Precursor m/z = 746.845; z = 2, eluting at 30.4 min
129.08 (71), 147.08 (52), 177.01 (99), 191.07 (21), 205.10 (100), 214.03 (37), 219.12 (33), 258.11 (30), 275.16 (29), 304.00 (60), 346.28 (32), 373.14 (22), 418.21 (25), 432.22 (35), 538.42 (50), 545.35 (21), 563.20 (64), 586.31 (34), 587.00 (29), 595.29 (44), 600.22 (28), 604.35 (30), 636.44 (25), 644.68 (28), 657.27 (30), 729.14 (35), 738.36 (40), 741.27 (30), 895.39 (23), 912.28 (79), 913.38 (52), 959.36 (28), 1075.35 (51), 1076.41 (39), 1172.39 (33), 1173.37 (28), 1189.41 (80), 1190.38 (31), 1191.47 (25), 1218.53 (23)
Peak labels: 205.10 = b2, 177.01 = a2, 1189.41 = y10, 912.28 = y8, 129.08 = y1-H2O, 563.20 = b5-H2O, 304.00 = b3, 147.08 = y1, 913.38 = y8 isotope, 1075.35 = y9, 538.42 = y9^2, 595.29 = y10^2, 1076.41 = y9 isotope, 346.28 = y3, 1190.38 = y10 isotope, 604.35 = y5, 258.11 = y2-NH3, 741.27 = y6, 275.16 = y2, 644.68 = y11^2, 418.21 = b4, 1218.53 = b11, 895.39 = y8-NH3
Suggested sequence: GFVNYGNHEEAQK
Probability correct: 99%
Calculated monoisotopic mass: 1491.6743 Da
Share of listed intensity explained: 69%
Backbone bonds with an ion: 9 of 12
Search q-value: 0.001
Termini: one end was not made by the enzyme
Order not fixed by the main ion series: G1-F2, G6-N7

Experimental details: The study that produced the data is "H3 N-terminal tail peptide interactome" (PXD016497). This sample is of Xenopus laevis origin. The peptides come from proteins digested with trypsin. The instrument was Orbitrap Fusion, and the fragmentation method was HCD. Expect fragment mass errors of up to 0.5 m/z.